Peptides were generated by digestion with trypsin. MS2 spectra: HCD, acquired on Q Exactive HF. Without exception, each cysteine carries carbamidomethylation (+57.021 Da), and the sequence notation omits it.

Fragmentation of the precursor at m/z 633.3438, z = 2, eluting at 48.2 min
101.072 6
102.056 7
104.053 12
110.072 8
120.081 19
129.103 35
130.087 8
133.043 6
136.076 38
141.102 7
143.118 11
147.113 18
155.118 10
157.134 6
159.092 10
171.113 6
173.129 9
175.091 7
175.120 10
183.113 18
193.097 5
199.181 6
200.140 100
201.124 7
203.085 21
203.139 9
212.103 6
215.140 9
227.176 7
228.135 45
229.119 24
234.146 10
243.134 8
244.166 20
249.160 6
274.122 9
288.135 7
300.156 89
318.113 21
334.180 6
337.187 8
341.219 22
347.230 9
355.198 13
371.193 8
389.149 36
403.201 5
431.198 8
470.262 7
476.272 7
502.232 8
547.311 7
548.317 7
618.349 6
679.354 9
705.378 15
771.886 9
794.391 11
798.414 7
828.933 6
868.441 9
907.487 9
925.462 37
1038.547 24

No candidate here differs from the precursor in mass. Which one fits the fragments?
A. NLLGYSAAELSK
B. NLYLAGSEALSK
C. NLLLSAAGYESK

Candidate A. Count the b and y ions that match: 12 for A, 6 for B and 6 for C.

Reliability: firm
Fragment assignments: 102.06 imm. E | 129.10 y1-H2O | 130.09 y1-NH3 | 136.08 imm. Y | 147.11 y1 | 200.14 a2 | 228.14 b2 | 234.15 y2 | 341.22 b3 | 347.23 y3 | 476.27 y4 | 547.31 y5 | 618.35 y6 | 705.38 y7 | 868.44 y8 | 925.46 y9 | 1038.55 y10